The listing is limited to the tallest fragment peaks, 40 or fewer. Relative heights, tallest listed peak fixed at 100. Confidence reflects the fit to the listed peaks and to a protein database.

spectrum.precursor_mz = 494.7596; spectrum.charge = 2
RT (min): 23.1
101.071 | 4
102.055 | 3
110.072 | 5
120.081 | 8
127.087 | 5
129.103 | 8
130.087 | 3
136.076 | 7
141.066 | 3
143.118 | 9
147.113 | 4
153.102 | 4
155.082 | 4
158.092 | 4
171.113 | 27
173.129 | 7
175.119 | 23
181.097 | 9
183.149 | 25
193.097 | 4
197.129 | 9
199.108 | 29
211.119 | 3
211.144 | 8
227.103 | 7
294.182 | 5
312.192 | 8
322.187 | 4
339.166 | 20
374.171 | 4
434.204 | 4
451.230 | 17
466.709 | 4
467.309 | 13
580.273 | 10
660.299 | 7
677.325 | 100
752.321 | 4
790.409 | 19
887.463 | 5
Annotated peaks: 175.119 y1, 451.230 y3, 580.273 y4, 677.325 y5, 339.166 y5²⁺, 790.409 y6, 887.463 y7, 199.108 b2, 312.192 b3, 158.092 y1-NH3, 434.204 y3-NH3, 660.299 y5-NH3, 181.097 b2-H2O, 294.182 b3-H2O, 171.113 a2, 183.149 internal PL-CO, 211.144 internal PL, 227.103 internal PE, 374.171 internal PEF, 102.055 imm(E), 120.081 imm(F)
First choice: TPLPEFER
Confidence in the match: 0.99
Close rivals: n/a
Modified residues: none
Elemental formula: C45H69N11O14
Monoisotopic mass: 987.5025 Da
Bond coverage: 6 of 7
Precursor neutral mass: 987.505 Da
Residues whose order the peaks leave open: F6-E7

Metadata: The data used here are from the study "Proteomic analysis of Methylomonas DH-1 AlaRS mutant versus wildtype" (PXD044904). The specimen is from Methylomonas sp. The peptides result from digestion with trypsin. MS instrument: Q Exactive Plus | fragmentation: HCD.